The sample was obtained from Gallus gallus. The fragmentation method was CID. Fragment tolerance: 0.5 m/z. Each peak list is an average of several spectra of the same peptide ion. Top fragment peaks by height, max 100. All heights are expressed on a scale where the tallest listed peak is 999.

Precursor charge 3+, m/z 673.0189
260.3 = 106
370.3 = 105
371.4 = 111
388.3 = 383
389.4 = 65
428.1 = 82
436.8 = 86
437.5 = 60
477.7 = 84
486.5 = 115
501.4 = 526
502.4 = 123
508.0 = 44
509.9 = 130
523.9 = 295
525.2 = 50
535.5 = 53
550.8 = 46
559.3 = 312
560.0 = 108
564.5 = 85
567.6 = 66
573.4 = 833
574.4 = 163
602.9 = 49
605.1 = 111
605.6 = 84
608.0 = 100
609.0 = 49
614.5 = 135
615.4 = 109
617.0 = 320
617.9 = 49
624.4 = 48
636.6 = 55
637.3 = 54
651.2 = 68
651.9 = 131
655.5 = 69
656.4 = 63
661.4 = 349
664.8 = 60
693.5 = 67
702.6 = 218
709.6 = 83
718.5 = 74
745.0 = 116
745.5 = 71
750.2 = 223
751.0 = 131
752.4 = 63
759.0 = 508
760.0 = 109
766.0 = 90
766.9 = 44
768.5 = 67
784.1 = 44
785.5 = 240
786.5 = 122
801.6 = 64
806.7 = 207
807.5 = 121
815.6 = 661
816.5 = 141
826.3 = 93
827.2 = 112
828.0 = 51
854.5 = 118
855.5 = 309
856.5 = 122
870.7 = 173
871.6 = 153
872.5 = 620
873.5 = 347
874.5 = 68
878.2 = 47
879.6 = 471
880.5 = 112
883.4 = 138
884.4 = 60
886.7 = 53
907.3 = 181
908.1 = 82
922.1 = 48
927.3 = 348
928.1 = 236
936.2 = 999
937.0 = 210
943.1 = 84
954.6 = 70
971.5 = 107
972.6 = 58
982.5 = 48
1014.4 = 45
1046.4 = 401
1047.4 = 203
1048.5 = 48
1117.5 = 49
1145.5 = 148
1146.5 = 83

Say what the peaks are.
- 260.3: y_2
- 370.3: y_3-18
- 388.3: y_3
- 389.4: y_3 iso1
- 436.8: y_8^2
- 486.5: y_9^2
- 501.4: y_4
- 502.4: y_4 iso1
- 523.9: b_9^2
- 564.5: b_10-18^2
- 573.4: b_10^2
- 608.0: b_11-18^2
- 614.5: y_5
- 617.0: b_11^2
- 637.3: b_6
- 702.6: b_13^2
- 752.4: b_7
- 759.0: b_14^2
- 768.5: y_7-17
- 785.5: y_7
- 786.5: y_7 iso1
- 815.6: b_15^2
- 854.5: y_8-18
- 855.5: y_8-17 or a_8
- 872.5: y_8
- 879.6: b_16^2
- 883.4: b_8
- 884.4: b_8 iso1
- 936.2: b_17^2
- 954.6: y_9-17
- 971.5: y_9
- 972.6: y_9 iso1
- 1046.4: b_9
- 1047.4: b_9 iso1
- 1145.5: b_10
- 1146.5: b_10 iso1

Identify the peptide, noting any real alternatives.
LASHEVDMYVSNGLIQLK
Estimated confidence: 99%